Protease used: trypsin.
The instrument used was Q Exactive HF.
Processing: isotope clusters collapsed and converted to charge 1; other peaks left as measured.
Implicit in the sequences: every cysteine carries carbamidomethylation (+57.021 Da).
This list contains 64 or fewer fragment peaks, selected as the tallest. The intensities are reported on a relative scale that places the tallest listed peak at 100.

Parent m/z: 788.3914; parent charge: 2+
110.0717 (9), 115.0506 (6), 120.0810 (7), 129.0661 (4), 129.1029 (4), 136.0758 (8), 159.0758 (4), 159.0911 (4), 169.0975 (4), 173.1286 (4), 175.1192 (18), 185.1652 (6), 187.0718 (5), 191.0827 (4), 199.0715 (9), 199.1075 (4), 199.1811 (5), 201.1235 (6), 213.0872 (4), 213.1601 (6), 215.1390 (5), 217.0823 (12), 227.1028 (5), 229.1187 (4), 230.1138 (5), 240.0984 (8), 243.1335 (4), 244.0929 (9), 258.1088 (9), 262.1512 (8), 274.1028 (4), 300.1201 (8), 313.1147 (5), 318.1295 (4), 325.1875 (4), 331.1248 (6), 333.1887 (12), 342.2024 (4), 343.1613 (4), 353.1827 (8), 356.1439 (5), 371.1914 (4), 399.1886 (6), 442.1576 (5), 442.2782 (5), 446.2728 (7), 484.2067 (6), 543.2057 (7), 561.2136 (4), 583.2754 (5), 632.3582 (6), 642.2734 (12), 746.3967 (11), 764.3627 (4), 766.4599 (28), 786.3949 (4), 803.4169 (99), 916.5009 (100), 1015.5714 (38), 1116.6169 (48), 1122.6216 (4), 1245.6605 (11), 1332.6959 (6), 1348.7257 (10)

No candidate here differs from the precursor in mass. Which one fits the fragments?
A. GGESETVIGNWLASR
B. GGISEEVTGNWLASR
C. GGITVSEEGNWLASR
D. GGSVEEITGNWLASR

Best fit: A
A count of matched b and y ions gives 16 for A, 8 for B, 8 for C and 8 for D.

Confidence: 99%
Annotation: 115.05 = b2; 159.08 = internal AS; 159.09 = imm W; 173.13 = internal TV-CO; 175.12 = y1; 185.17 = internal VI-CO; 187.07 = internal GE; 199.07 = internal ES-H2O; 201.12 = internal TV; 213.16 = internal VI; 217.08 = internal ES; 244.09 = b3; 262.15 = y2; 274.10 = internal GES; 300.12 = internal SET-H2O; 313.11 = b4-H2O; 318.13 = internal SET; 331.12 = b4; 333.19 = y3; 442.16 = b5-H2O; 446.27 = y4; 543.21 = b6-H2O; 561.21 = b6; 632.36 = y5; 642.27 = b7-H2O; 746.40 = y6; 786.39 = y7-NH3; 803.42 = y7; 916.50 = y8; 1015.57 = y9; 1116.62 = y10; 1245.66 = y11; 1332.70 = y12